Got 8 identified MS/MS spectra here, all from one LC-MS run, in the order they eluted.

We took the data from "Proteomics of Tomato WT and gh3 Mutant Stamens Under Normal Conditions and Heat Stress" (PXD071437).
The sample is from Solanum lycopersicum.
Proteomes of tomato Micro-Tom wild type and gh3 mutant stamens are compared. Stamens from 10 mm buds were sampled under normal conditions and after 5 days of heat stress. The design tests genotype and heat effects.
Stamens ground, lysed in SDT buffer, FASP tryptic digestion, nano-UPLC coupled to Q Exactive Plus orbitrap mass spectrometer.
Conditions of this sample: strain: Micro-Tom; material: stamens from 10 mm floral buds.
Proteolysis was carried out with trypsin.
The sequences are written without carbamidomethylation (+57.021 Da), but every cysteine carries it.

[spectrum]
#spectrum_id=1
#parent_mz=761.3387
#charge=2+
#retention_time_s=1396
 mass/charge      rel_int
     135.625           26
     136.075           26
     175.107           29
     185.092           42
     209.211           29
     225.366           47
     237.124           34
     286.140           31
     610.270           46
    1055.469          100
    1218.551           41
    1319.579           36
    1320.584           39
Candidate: TTTYGDDNKYSEK
Confidence in the match: probable, 90%
Other candidates: n/a
PTMs: none
Matched intensity: 65%
Precursor neutral mass: 1520.663 Da
Explained peaks:
ion	m/z
y9	1055.469
b2-H2O	185.092
y10	1218.551
y11 M+1	1320.584
y11	1319.579
b3-H2O	286.140
a2	175.107
Imm-Y	136.075

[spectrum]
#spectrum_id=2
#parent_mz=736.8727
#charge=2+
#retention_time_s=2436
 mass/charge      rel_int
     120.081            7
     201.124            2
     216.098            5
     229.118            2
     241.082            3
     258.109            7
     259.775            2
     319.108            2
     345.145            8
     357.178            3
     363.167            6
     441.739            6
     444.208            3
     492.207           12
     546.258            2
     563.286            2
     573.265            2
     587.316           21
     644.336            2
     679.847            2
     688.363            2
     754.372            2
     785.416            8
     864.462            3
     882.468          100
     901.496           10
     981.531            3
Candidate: FSQEVPPTPGQSAK
Confidence in the match: probable, 90%
Other candidates: n/a
PTMs: none
Matched intensity: 84%
Precursor neutral mass: 1471.731 Da
Explained peaks:
ion	m/z
y9	882.468
y6	587.316
b4	492.207
y8	785.416
internal-QE	258.109
Imm-F	120.081
b3	363.167
y9 2+	441.739
internal-SQ	216.098
y10	981.531
internal-QEV	357.178
internal-SQEV	444.208
y9-H2O	864.462
y7	688.363
internal-EV	229.118
b5-H2O	573.265
y2-NH3	201.124

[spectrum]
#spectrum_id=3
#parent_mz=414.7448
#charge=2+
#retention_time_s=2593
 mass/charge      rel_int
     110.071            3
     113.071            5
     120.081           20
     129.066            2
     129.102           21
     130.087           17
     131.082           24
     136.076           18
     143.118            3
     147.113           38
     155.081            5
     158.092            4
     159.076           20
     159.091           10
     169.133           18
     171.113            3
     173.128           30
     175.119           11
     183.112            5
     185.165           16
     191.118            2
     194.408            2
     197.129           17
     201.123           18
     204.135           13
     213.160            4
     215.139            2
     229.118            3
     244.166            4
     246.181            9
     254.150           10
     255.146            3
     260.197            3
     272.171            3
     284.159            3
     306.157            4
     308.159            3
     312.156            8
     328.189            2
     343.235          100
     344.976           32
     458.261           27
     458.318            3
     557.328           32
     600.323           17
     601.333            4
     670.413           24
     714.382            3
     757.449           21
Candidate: ASLVDPVK
Confidence in the match: secure, 99%
Other candidates: n/a
PTMs: none
Matched intensity: 72%
Precursor neutral mass: 827.475 Da
Explained peaks:
ion	m/z
y3	343.235
y1	147.113
y5	557.328
internal-SL-CO	173.128
y4	458.261
y6	670.413
a2	131.082
y1-H2O	129.102
y7	757.449
b2	159.076
internal-SL	201.123
internal-PV-CO	169.133
y1-NH3	130.087
internal-PV	197.129
internal-LV-CO	185.165
b3-H2O	254.150
y2	246.181
internal-VDP	312.156
internal-SL-H2O	183.112
a3	244.166
internal-LV	213.160
internal-LVD	328.189

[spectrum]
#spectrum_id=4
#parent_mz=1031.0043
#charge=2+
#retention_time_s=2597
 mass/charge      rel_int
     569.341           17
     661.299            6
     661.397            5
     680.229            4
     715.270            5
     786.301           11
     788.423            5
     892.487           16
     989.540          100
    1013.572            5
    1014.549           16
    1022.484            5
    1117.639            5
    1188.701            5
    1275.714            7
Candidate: [+42.0106]-ASNGDNNASAKPPPEPSPLR
Confidence in the match: probable, 90%
Other candidates: n/a
PTMs: acetylation on the N-terminus
Matched intensity: 78%
Precursor neutral mass: 2059.994 Da
Explained peaks:
ion	m/z
y9	989.540
y5	569.341
y8	892.487
b8	786.301
y12	1275.714
b7	715.270
parent-NH3 2+	1022.484
y10	1117.639

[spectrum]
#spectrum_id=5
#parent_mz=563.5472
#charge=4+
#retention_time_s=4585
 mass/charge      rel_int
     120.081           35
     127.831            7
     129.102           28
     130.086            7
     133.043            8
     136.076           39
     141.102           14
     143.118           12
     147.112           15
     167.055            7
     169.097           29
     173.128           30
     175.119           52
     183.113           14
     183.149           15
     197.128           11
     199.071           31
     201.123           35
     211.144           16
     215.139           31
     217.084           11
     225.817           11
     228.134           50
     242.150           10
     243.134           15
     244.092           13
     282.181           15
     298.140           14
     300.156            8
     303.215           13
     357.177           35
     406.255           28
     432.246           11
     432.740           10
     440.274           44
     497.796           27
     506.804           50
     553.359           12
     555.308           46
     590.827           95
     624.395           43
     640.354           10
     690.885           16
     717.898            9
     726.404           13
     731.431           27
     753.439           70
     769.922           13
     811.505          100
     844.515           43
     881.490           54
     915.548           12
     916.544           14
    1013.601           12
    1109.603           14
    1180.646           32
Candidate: GGLELNESATVADLQEAIHKR
Confidence in the match: secure, 99%
Other candidates: n/a
PTMs: none
Matched intensity: 59%
Precursor neutral mass: 2250.160 Da
Explained peaks:
ion	m/z
y10 2+	590.827
y6	753.439
y7	881.490
y1	175.119
b3	228.134
y9 2+	555.308
y3	440.274
y5	624.395
internal-TV	201.123
b4	357.177
y10	1180.646
internal-ES-H2O	199.071
internal-LE-CO	215.139
internal-TV-CO	173.128
y8 2+	497.796
y12 2+	690.885
internal-LE	243.134
y9	1109.603
internal-TV-H2O	183.113
y13 2+	726.404
y2	303.215
internal-NE	244.092
y14 2+	769.922
y4	553.359
y7-H2O 2+	432.246
internal-ES	217.084
internal-LQ	242.150
y7-NH3 2+	432.740
internal-GLE	300.156

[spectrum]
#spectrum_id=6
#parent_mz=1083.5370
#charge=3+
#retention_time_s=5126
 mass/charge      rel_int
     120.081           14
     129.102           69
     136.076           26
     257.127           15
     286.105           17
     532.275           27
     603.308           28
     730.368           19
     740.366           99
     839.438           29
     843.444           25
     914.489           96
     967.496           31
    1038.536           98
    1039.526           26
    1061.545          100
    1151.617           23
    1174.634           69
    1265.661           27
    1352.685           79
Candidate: KLTEEEIAFISESAANYSNLAQVHAAENAK
Confidence in the match: probable, 90%
Other candidates: n/a
PTMs: none
Matched intensity: 95%
Precursor neutral mass: 3247.589 Da
Explained peaks:
ion	m/z
b9	1061.545
y7	740.366
y10	1038.536
b8	914.489
y13	1352.685
y1-H2O	129.102
b10	1174.634
y9	967.496
y8	839.438
y6	603.308
y12	1265.661
y5	532.275
Imm-Y	136.076
b7	843.444
y11	1151.617
b6	730.368
internal-AAN	257.127
Imm-F	120.081

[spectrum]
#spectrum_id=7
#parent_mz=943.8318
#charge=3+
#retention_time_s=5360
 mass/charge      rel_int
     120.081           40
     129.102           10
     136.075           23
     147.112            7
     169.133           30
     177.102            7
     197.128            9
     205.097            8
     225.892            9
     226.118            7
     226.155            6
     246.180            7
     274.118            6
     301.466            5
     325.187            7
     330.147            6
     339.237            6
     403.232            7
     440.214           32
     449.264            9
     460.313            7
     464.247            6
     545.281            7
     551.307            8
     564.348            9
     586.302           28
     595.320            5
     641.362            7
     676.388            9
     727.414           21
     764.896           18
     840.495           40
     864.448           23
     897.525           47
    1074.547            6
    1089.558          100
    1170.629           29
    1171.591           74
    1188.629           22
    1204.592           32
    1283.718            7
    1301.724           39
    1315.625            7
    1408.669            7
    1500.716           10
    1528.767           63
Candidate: AGPKPIYIGFGSLPVQDPQGMTDTIVK
Confidence in the match: secure, 99%
Other candidates: n/a
PTMs: none
Matched intensity: 83%
Precursor neutral mass: 2828.474 Da
Explained peaks:
ion	m/z
y10	1089.558
y14	1528.767
b9	897.525
b8	840.495
Imm-F	120.081
b13	1301.724
y11	1204.592
internal-PVQD	440.214
internal-PV-CO	169.133
b12-H2O	1170.629
b12-NH3 2+	586.302
y8	864.448
Imm-Y	136.075
b12	1188.629
b7	727.414
y14 2+	764.896
y1-H2O	129.102
y6	676.388
internal-PV	197.128
b9 2+	449.264
b6	564.348
b11 2+	551.307
internal-GF	205.097
y4	460.313
internal-GF-CO	177.102
y2	246.180
y1	147.112
internal-PVQ	325.187
b13-H2O	1283.718
y10 2+	545.281
y12-NH3	1315.625
b3	226.118
internal-PK	226.155
internal-KPI	339.237

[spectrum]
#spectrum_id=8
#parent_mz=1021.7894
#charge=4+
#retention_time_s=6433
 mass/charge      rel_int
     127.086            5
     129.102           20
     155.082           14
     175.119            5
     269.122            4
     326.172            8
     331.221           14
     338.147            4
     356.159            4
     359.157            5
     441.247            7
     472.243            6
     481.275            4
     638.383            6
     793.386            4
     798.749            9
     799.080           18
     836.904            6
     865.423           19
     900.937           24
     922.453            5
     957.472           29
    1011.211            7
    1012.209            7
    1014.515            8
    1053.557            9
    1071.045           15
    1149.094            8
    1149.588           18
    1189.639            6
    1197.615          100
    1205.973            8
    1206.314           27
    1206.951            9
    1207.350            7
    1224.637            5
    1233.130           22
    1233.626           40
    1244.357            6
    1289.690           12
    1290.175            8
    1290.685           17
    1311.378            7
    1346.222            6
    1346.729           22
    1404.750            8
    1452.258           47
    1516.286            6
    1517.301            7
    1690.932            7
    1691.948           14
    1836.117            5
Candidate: GPNSITQEILKPDIIAPGVNILAGWTGAAGPTGLAEDDRR
Confidence in the match: probable, 90%
Other candidates: n/a
PTMs: none
Matched intensity: 79%
Precursor neutral mass: 4083.128 Da
Explained peaks:
ion	m/z
y24 2+	1197.615
y29 2+	1452.258
y25 2+ M+1	1233.626
y19 2+	957.472
y35 3+ M+1	1206.314
y18 2+	900.937
y25 2+	1233.130
y17 2+	865.423
y23 2+ M+1	1149.588
y24 3+ M+1	799.080
y21 2+	1071.045
y2	331.221
b16 M+1	1691.948
b2	155.082
y26 2+	1289.690
b10	1053.557
y24 3+	798.749
y35 3+	1205.973
y23 2+	1149.094
y9-H2O	1014.515
internal-PDI	326.172
b16	1690.932
y30 3+	1011.211
y27 2+	1346.222
y16 2+	836.904
y30 2+	1516.286
internal-ITQE	472.243
internal-TQE	359.157
y25-NH3 2+	1224.637
a2	127.086
y1	175.119
b9-H2O	922.453
internal-PGVNI	481.275
b4	356.159
b3	269.122
b4-H2O	338.147